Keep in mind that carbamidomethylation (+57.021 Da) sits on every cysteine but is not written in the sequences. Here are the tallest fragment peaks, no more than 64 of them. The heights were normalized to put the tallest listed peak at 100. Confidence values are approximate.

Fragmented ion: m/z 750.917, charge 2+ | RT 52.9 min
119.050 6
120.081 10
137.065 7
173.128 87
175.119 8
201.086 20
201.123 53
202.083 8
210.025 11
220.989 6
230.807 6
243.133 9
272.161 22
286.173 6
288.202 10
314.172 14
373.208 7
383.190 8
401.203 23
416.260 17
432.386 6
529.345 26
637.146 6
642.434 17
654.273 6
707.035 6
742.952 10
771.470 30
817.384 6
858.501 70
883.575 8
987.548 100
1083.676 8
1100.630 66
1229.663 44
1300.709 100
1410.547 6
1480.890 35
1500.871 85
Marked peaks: {"y1 +R": 175.12, "y2 +L": 288.20, "y3 +Q": 416.26, "y4 +L": 529.35, "y5 +I": 642.43, "y6 +E": 771.47, "y7 +S": 858.50, "y8 +E": 987.55, "y9 +L": 1100.63, "y10 +E": 1229.66, "y11 +A": 1300.71, "b2 +TV": 201.12, "b3 +A": 272.16, "b4 +E": 401.20, "b4-H2O": 383.19, "a2": 173.13, "a4": 373.21, "AE internal": 201.09, "EL internal": 243.13, "AEL internal": 314.17}
Matches:
* TVAELESEILQLR (99%)
PTMs: none; Calculated monoisotopic mass: 1499.8195 Da; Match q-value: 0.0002; Precursor neutral mass: 1499.819 Da; Residues the ladder does not order: T1-V2

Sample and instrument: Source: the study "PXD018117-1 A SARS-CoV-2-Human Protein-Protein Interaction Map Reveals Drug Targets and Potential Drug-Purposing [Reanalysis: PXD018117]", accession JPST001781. Affinity-purification mass spectrometry was used to map physical interactions between 26 SARS-CoV-2 proteins, used as baits, and human host proteins in cultured human cells, to find druggable host factors. The enzyme used for digestion was trypsin. The instrument was Q Exactive Plus.